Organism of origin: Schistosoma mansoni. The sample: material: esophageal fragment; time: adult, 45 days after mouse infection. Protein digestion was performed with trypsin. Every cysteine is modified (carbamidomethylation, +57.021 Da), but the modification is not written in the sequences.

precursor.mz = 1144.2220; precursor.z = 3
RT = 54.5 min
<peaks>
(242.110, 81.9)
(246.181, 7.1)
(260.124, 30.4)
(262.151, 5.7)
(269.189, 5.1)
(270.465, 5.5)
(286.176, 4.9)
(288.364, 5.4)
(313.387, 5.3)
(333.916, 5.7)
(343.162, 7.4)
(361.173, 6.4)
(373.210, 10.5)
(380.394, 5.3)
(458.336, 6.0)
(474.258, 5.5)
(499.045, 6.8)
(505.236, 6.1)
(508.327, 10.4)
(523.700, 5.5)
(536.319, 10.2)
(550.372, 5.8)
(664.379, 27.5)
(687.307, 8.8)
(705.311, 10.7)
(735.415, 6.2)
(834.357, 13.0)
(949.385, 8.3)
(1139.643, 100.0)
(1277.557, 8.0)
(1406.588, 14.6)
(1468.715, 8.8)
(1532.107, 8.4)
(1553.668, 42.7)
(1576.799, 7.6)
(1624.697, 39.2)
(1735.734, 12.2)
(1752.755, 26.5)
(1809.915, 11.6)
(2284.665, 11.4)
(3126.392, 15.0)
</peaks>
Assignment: STAITGGQMQSITEESPHSSFDPVNNEQLVVK
Chance of being right: 0.60
Could also be: -
Precursor neutral mass: 3429.644 Da
Peak assignments: 246.181 (y_2), 458.336 (y_4), 1139.643 (y_10), 1809.915 (y_16), 260.124 (b_3), 373.210 (b_4), 474.258 (b_5), 242.110 (b_3-H2O), 286.176 (internal TAI)